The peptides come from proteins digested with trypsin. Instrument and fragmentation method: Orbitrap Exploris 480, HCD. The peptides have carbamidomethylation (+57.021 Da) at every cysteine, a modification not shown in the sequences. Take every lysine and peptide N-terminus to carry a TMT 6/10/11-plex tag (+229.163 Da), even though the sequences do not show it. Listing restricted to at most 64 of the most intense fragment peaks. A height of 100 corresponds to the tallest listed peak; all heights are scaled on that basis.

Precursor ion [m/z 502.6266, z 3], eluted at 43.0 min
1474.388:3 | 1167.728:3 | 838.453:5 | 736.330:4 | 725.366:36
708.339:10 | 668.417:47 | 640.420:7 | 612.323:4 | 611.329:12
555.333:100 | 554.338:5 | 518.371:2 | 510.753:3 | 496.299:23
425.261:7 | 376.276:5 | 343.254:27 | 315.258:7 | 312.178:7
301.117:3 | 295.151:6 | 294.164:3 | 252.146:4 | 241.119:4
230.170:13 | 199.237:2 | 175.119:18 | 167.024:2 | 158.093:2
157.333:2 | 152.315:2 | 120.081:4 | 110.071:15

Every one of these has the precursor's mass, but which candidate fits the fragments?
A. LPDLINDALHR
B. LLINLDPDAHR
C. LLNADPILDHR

A, namely LPDLINDALHR.

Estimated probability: 0.99
Ions assigned: 110.07 immonium H | 158.09 y1-NH3 | 175.12 y1 | 230.17 tag ion | 295.15 y2-NH3 | 301.12 internal NDA | 312.18 y2 | 315.26 a1 | 343.25 b1 | 425.26 y3 | 496.30 y4 | 555.33 b3 | 611.33 y5 | 640.42 a4 | 668.42 b4 | 708.34 y6-NH3 | 725.37 y6 | 838.45 y7